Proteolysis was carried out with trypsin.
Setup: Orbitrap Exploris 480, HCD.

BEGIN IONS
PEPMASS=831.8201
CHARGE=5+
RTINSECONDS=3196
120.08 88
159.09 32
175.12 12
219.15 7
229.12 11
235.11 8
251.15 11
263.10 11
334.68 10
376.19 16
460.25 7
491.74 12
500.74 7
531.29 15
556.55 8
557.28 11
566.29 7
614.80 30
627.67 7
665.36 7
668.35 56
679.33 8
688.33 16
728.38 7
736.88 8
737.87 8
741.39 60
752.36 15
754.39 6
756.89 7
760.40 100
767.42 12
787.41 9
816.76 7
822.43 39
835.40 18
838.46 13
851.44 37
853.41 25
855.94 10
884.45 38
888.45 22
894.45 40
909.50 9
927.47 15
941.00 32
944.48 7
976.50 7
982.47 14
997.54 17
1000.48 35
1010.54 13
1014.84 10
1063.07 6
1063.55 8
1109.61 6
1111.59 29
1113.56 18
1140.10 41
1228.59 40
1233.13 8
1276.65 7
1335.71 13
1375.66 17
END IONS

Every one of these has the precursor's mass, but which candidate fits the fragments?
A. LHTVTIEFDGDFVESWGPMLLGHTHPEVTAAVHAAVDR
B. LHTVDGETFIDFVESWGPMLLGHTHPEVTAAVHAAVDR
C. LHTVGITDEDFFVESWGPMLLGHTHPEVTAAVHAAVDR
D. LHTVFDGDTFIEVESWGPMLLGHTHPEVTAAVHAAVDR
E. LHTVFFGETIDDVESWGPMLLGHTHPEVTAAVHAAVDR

B (LHTVDGETFIDFVESWGPMLLGHTHPEVTAAVHAAVDR). How many b and y ions match? 40 for A, 45 for B, 37 for C, 34 for D and 34 for E.

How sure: 0.99
Fragment matches:
120.08	immonium F
159.09	immonium W
175.12	y1
235.11	internal DF-CO
251.15	b2
263.10	internal DF
334.68	y6^2+
376.19	internal FID
460.25	y4
491.74	b9-H2O^2+
500.74	b9^2+
531.29	y5
557.28	b10^2+
566.29	b5
614.80	b11^2+
627.67	y18^3+
665.36	y19^3+
668.35	y6
679.33	b12-H2O^2+
688.33	b12^2+
728.38	y14-NH3^2+
736.88	y14^2+
737.87	b13^2+
741.39	y21^3+
752.36	b7
760.40	y22^3+
767.42	y7
787.41	y15^2+
822.43	y23^3+
835.40	b8-H2O
838.46	y8
851.44	y24^3+
853.41	b8
855.94	y16^2+
884.45	y17^2+
894.45	y25^3+
909.50	y9
927.47	y26^3+
941.00	y18^2+
976.50	y27^3+
982.47	b9-H2O
997.54	y19^2+
1000.48	b9
1010.54	y10
1014.84	y28^3+
1063.07	y20^2+
1109.61	y11
1111.59	y21^2+
1113.56	b10
1140.10	y22^2+
1228.59	b11
1233.13	y23^2+
1276.65	y24^2+
1335.71	y13
1375.66	b12